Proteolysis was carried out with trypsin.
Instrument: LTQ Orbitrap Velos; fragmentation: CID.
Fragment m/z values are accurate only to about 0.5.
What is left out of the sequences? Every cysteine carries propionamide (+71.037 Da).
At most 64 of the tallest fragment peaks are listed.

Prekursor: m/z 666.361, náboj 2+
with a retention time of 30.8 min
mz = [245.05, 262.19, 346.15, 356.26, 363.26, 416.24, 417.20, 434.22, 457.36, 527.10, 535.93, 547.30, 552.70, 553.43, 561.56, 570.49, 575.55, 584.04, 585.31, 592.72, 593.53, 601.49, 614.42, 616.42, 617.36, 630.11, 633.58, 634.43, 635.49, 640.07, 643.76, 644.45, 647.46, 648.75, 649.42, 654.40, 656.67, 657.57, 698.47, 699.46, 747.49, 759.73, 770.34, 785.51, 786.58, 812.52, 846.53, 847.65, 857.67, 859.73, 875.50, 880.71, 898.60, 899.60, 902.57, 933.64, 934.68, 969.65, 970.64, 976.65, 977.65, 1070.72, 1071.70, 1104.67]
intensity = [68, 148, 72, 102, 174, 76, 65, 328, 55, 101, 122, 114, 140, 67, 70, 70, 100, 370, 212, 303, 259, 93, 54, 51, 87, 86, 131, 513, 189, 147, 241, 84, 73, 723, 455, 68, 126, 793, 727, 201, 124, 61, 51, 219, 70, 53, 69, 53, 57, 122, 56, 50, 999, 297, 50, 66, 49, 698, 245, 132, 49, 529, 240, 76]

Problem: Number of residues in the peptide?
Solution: Residue count: 13.

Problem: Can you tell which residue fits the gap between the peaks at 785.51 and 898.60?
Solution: The difference is 113.09, which corresponds to leucine or isoleucine (L/I), residue mass 113.08.

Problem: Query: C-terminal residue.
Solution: Residue: glutamate (E).

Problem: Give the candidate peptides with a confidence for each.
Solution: KAGVTQISIATNE
Match confidence: confident, 99%
Not ruled out: none in contention

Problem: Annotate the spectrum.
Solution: 245.05 is y_2-NH3 | 262.19 is y_2 | 346.15 is y_3-NH3 | 356.26 is b_4 | 363.26 is y_3 | 416.24 is y_4-H2O | 434.22 is y_4 | 457.36 is b_5 | 535.93 is b_11 2+ | 547.30 is y_5 | 585.31 is b_6 | 616.42 is y_6-H2O | 617.36 is y_6-NH3 | 634.43 is y_6 | 635.49 is y_6 isotope | 657.57 is p-H2O 2+ | 698.47 is b_7 | 699.46 is b_7 isotope | 747.49 is y_7 | 785.51 is b_8 | 786.58 is b_8 isotope | 875.50 is y_8 | 880.71 is b_9-H2O | 898.60 is b_9 | 899.60 is b_9 isotope | 969.65 is b_10 | 970.64 is b_10 isotope | 976.65 is y_9 | 977.65 is y_9 isotope | 1070.72 is b_11 | 1071.70 is b_11 isotope

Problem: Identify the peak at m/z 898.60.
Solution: Peak at m/z 898.60, assigned b_9: the first 9 residues (KAGVTQISI), charge 1+.